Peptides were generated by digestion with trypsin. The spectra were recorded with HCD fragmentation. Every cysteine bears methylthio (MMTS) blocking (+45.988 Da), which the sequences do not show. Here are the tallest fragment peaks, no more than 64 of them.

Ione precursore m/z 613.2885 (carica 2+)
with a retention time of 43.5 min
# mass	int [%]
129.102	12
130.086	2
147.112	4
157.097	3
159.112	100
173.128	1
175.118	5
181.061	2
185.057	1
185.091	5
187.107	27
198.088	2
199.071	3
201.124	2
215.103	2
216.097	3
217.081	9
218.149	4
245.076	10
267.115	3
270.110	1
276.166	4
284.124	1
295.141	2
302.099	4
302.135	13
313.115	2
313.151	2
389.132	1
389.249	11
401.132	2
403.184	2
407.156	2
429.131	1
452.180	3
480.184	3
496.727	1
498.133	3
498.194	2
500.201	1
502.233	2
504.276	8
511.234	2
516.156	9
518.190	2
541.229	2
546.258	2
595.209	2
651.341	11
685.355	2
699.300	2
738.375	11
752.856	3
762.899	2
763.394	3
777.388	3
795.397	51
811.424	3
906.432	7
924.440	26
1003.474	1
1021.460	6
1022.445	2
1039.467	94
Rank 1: SVDEGSFDITR
Confidence: very high, 99%
PTMs: none | Chemical formula: C51H80N14O21 | Precursor error: +0.2 ppm | Observed mass: 1224.562 Da | Residues whose order the peaks leave open: S1-V2
Interpreted peaks:
159.112 → a2
175.118 → y1
187.107 → b2
215.103 → internal-VD
217.081 → internal-DE-CO
245.076 → internal-DE
276.166 → y2
284.124 → b3-H2O
302.099 → internal-DEG
302.135 → b3
389.132 → internal-DEGS
389.249 → y3
407.156 → internal-GSFD
504.276 → y4
511.234 → y9-H2O^2+
651.341 → y5
738.375 → y6
777.388 → y7-H2O
795.397 → y7
906.432 → y8-H2O
924.440 → y8
1021.460 → y9-H2O
1022.445 → y9-NH3
1039.467 → y9